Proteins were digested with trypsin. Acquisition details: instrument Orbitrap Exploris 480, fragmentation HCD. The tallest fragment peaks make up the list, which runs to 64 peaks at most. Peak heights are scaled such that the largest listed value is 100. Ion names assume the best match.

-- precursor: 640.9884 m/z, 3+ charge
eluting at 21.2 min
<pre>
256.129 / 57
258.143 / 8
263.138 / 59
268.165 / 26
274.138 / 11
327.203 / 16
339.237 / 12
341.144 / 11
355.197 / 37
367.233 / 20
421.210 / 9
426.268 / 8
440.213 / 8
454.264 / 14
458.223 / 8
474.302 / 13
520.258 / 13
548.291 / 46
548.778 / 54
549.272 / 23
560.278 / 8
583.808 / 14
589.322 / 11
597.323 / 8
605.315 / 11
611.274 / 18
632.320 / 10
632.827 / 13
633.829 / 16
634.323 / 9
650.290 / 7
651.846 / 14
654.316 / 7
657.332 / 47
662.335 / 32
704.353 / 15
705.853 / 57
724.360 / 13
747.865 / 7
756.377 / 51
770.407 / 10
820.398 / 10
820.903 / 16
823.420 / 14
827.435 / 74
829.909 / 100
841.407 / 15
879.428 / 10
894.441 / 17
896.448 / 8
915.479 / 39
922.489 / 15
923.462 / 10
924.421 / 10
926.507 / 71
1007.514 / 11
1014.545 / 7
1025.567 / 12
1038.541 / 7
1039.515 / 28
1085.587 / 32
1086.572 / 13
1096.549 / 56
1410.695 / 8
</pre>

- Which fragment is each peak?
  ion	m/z
y16++	829.909
b2	263.138
y14++	705.853
y10	1096.549
y10++	548.778
y15++	756.377
y13++	662.335
y9	1039.515
IGP internal	268.165
y12++	633.829
y16-H2O++	820.903
y7	841.407
y6	704.353
y4	474.302
y9++	520.258
y5	589.322
y11++	605.315
y17++	879.428
y7++	421.210
y14	1410.695
y15-NH3++	747.865

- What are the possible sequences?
  YVFTSGGIGPTHDDVTVR - high
Likely co-fragmented peptide: SPAVVGLPNVDGR, 2+, precursor 640.85. Ions: b3 256.129, b4 355.197, b5 454.264, y5 560.278, y6 657.332, y8 827.435, y9 926.507, y10 1025.567